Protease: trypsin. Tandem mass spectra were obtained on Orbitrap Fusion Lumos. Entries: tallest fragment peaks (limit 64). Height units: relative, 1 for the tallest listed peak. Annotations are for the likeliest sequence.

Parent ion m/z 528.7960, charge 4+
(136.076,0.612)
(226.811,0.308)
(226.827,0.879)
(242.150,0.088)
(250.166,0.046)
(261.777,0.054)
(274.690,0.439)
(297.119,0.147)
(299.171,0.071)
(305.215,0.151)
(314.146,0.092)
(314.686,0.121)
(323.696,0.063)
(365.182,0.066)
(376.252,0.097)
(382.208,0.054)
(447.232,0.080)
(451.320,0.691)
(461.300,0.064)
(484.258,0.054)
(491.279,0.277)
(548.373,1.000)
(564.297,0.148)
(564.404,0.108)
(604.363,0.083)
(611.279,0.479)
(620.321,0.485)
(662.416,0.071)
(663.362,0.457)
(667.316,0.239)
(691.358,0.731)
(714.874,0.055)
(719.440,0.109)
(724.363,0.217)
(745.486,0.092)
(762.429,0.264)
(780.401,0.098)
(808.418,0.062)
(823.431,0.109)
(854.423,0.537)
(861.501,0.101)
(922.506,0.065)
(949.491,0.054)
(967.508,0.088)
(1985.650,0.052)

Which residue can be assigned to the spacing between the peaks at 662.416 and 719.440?
The residue matching the gap of 57.024 is glycine (G), residue mass 57.021.

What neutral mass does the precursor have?
Mass (neutral) 2111.155 Da, computed as (m/z − 1.00728) × 4.

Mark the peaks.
{"y1": 451.320, "y2": 548.373, "y2²⁺": 274.690, "y3": 662.416, "y4": 719.440, "b1": 376.252, "b2": 491.279, "b3": 620.321, "b4": 691.358, "b5": 854.423, "b6": 967.508, "b6-H2O": 949.491, "a4": 663.362, "int. LQ": 242.150, "int. LQG": 299.171, "int. QGQ": 314.146, "int. LGNP": 382.208, "imm Y": 136.076, "cleaved tag": 305.215}

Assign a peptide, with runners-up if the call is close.
(+304.21)-AN(+0.98)EAYLQGQLGNPK(+304.21) (prob. 0.99)

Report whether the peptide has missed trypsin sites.
No, none.

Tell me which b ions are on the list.
b1, b2, b3, b4, b5 and b6.